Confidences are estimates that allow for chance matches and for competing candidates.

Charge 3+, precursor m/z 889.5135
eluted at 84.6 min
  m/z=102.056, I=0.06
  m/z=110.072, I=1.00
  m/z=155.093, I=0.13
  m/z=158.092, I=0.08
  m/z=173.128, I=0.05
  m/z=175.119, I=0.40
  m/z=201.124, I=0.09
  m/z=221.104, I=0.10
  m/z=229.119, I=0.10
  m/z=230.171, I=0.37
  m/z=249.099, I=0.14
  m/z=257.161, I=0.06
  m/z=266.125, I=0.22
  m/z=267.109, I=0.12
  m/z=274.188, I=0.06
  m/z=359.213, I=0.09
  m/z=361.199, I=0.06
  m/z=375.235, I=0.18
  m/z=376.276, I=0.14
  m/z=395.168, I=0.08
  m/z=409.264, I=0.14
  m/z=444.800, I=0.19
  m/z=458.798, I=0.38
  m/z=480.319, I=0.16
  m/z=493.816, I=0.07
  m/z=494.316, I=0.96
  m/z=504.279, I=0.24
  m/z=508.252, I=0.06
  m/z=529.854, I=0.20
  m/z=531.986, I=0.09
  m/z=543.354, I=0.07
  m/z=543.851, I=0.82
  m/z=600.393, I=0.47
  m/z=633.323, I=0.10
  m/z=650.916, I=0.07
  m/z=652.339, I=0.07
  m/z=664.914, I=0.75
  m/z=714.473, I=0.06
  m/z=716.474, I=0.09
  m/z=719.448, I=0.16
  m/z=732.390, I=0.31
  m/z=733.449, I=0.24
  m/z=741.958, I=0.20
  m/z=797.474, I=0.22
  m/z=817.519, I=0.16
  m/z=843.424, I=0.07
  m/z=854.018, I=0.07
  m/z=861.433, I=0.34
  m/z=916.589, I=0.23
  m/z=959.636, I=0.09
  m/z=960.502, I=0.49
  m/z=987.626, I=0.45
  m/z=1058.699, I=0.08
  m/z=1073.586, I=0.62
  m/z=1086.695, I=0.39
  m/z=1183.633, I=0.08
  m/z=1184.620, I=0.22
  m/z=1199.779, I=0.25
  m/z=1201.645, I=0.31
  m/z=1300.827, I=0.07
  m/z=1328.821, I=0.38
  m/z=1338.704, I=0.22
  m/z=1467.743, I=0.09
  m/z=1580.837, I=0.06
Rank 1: [TMT6plex]-EK[TMT6plex]TVAVLEHQLVEVEETVR 0.99
Elemental formula: C112[13C]8H202N28[15N]2O37; Calculated monoisotopic mass: 2665.5056 Da; Precursor mass error: +4.9 ppm; Intensity explained: 88%; Cleavages seen: 18 of 18; Order not shown by the fragments: none
Fragment ions: 110.07 (imm H); 494.32 (b5²⁺); 543.85 (b6²⁺); 664.91 (b8²⁺); 1073.59 (y9); 960.50 (y8); 600.39 (b7²⁺); 987.63 (b5); 175.12 (y1); 1086.70 (b6); 1328.82 (b8); 458.80 (b4²⁺); 230.17 (intact tag); 861.43 (y7); 1201.65 (y10); 732.39 (y6); 1199.78 (b7); 504.28 (y4); 733.45 (b9²⁺); 916.59 (b4); 1184.62 (y10-NH3); 797.47 (b10²⁺); 266.13 (internal HQ); 1338.70 (y11); 375.24 (y3); 817.52 (b3); 409.26 (b3²⁺); 249.10 (internal EH-H2O); 267.11 (internal EH); 229.12 (internal VE); 633.32 (y5); 201.12 (internal TV); 1467.74 (y12); 716.47 (b2); 959.64 (a5); 359.21 (b1); 1058.70 (a6); 1183.63 (y10-H2O); 158.09 (y1-NH3); 395.17 (internal EHQ); 843.42 (y7-H2O); 1300.83 (a8); 854.02 (b11²⁺); 274.19 (y2); 1580.84 (y13); 257.16 (y2-NH3); 508.25 (internal LEHQ); 102.06 (imm E); 173.13 (internal TV-CO)

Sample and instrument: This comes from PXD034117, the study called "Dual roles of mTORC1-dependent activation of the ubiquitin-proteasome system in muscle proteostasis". The sample comes from Mus musculus. The sample: material: skeletal muscle. Digest: trypsin. MS/MS acquired on Q Exactive HF.